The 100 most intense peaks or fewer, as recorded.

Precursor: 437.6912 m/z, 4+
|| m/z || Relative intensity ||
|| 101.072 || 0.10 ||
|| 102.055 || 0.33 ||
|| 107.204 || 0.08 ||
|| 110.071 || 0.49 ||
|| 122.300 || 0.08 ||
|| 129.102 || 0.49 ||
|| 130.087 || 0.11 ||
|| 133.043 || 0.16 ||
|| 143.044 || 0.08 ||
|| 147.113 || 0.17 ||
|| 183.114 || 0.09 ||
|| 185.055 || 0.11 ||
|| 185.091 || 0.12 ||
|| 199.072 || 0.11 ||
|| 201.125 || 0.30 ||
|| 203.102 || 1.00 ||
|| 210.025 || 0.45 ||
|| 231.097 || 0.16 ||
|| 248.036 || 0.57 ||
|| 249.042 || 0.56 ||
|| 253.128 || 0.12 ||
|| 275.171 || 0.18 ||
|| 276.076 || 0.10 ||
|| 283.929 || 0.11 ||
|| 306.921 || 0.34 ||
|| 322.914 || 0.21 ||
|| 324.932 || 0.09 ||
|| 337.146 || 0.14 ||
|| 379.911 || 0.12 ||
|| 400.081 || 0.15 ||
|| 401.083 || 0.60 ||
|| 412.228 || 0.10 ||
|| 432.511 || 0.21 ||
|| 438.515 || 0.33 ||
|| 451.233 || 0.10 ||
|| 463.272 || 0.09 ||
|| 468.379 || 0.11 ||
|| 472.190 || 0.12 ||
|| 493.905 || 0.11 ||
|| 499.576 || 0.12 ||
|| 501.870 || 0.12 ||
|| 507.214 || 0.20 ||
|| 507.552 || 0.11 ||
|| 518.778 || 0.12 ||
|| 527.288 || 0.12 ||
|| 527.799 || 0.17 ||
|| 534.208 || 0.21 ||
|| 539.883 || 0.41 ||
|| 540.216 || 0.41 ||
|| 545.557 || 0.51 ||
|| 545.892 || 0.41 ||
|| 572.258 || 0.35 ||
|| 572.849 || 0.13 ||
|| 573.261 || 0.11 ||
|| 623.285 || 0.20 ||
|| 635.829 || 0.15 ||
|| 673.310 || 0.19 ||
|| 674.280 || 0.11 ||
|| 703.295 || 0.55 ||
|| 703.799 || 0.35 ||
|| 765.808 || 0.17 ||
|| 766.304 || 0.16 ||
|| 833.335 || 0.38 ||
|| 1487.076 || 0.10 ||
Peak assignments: 147.113 -> y1+ +K, 275.171 -> y3+ +AG, 412.228 -> y4+ +H, 572.258 -> y5+ +C(cam), 673.310 -> y6+ +T, 833.335 -> y7+ +C(cam), 623.285 -> y10++ +RQQ, 703.295 -> y11++ +C(cam), 507.214 -> y12+++ +N, 545.557 -> y13+++ +D, 129.102 -> y1-H2O+, 130.087 -> y1-NH3+, 472.190 -> y8-H2O++, 201.125 -> a2+, 101.072 -> immonium Q, 110.071 -> immonium H, 133.043 -> immonium C(cam), 507.552 -> y12+++ isotope, 545.892 -> y13+++ isotope, 573.261 -> y5+ isotope, 703.799 -> y11++ isotope
Match: IDNC(cam)RQQC(cam)TC(cam)HAGK (prob. 99%)
Monoisotopic mass: 1746.7348 Da | Matched intensity: 38% | Protein's organism: Homo sapiens

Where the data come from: Sampled organism(s): Homo sapiens. Conditions of this sample: material: colorectal tissue, microdissected cells (FFPE); clinical group: normal mucosa. Fragmentation type: HCD.